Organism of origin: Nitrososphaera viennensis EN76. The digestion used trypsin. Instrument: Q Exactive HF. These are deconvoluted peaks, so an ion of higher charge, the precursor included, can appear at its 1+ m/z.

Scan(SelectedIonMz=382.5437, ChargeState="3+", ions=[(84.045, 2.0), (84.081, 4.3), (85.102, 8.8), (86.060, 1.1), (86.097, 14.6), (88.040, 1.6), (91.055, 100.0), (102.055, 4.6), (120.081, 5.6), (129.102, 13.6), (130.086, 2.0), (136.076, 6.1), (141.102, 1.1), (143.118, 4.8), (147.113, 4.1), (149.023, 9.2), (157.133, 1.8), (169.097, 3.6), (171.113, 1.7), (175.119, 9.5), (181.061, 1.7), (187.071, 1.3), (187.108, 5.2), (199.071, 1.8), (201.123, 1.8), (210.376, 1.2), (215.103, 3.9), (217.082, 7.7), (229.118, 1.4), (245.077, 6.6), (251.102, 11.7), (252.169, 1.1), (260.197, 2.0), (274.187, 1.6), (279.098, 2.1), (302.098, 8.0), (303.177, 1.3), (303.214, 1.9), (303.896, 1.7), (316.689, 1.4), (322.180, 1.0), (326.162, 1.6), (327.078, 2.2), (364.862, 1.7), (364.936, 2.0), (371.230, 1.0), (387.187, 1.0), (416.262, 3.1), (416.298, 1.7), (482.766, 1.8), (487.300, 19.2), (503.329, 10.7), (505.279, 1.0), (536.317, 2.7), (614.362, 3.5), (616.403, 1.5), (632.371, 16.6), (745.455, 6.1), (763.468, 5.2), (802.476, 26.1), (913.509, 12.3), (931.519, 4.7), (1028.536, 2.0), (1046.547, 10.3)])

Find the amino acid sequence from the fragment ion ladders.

The precursor appears at m/z 382.5437 with charge 3+; its neutral mass is 1144.609 Da.

From the C-terminus, the y series, with water plus one proton (19.018) as its origin:
y1 175.119: +156.101 = R
y2 303.214: +128.095 = K
y3 416.298: +113.084 = L/I
y4 503.329: +87.031 = S
y5 632.371: +129.042 = E
y6 745.455: +113.084 = L/I
y7 802.476: +57.021 = G
y8 931.519: +129.043 = E
y9 1046.547: +115.028 = D
Step from the final y ion to the whole peptide (MH+): 99.07 = V

Matched to VDEGLESLKR, 1144.609 Da calc. Note that the steps do not separate L from I.

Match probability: 99%
Fragment matches: 84.045 = imm(E-H2O) | 84.081 = imm(K-NH3) | 86.097 = imm(L/I) | 88.040 = imm(D) | 102.055 = imm(E) | 175.119 = y1 | 187.108 = a2 | 215.103 = b2 | 252.169 = y4(2+) | 302.098 = internal-DEG | 303.214 = y2 | 316.689 = y5(2+) | 387.187 = internal-GLES | 416.298 = y3 | 503.329 = y4 | 614.362 = y5-H2O | 632.371 = y5 | 745.455 = y6 | 802.476 = y7 | 913.509 = y8-H2O | 931.519 = y8 | 1028.536 = y9-H2O | 1046.547 = y9